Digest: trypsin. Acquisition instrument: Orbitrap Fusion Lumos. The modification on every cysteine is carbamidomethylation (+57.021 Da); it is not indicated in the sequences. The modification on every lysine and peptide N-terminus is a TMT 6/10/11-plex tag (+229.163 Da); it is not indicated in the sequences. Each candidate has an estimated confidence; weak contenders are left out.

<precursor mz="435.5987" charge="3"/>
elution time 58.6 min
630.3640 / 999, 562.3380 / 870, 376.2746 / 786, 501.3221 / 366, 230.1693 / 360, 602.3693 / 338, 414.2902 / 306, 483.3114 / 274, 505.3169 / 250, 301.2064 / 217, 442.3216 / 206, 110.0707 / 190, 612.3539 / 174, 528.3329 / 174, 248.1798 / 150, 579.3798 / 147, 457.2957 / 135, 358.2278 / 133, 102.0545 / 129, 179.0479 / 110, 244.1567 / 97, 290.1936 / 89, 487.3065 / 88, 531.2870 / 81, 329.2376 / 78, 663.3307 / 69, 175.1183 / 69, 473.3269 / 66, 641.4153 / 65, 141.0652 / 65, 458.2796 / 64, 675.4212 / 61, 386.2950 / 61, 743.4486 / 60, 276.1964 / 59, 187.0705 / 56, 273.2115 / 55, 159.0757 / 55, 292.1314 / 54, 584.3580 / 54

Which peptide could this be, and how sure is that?
AISELGEK
Match confidence: 99%

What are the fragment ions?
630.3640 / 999 [b4], 562.3380 / 870 [y3], 376.2746 / 786 [y1], 501.3221 / 366 [b3], 230.1693 / 360 [tag ion], 602.3693 / 338 [a4], 414.2902 / 306 [b2], 483.3114 / 274 [b3-H2O], 505.3169 / 250 [y2], 301.2064 / 217 [b1], 442.3216 / 206 [?], 110.0707 / 190 [?], 612.3539 / 174 [b4-H2O], 528.3329 / 174 [?], 248.1798 / 150 [?], 579.3798 / 147 [?], 457.2957 / 135 [?], 358.2278 / 133 [?], 102.0545 / 129 [imm E], 179.0479 / 110 [?], 244.1567 / 97 [y2-H2O²⁺], 290.1936 / 89 [?], 487.3065 / 88 [y2-H2O], 531.2870 / 81 [?], 329.2376 / 78 [?], 663.3307 / 69 [?], 175.1183 / 69 [?], 473.3269 / 66 [a3], 641.4153 / 65 [?], 141.0652 / 65 [?], 458.2796 / 64 [?], 675.4212 / 61 [y4], 386.2950 / 61 [a2], 743.4486 / 60 [b5], 276.1964 / 59 [?], 187.0705 / 56 [internal-GE], 273.2115 / 55 [a1], 159.0757 / 55 [internal-GE-CO], 292.1314 / 54 [?], 584.3580 / 54 [?]